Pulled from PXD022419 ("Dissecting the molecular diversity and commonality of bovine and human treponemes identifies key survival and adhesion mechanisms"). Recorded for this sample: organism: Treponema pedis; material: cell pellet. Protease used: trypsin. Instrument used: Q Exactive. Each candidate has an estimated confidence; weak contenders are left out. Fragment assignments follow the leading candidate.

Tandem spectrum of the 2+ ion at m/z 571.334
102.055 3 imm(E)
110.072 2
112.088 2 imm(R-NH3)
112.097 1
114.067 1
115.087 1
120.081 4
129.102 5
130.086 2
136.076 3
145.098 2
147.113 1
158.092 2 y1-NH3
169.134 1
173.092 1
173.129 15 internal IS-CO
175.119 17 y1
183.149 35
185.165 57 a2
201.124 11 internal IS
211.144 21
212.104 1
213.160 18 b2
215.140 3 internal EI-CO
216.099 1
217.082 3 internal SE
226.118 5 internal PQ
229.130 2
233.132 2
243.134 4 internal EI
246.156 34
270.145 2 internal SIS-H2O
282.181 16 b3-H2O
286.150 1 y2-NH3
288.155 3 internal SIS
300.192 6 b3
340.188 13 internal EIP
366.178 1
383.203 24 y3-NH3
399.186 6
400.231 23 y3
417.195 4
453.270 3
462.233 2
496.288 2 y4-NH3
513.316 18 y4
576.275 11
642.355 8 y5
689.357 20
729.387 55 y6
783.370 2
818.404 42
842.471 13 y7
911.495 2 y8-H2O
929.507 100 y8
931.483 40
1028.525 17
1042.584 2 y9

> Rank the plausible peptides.
VISISEIPQR [0.99]
Likely interfering peptide: IPLELNTDAR, charge 2, m/z 571.32; its peaks: 211.144 is b2; 246.156 is y2; 453.270 is b4; 462.233 is y4; 576.275 is y5; 689.357 is y6; 818.404 is y7; 931.483 is y8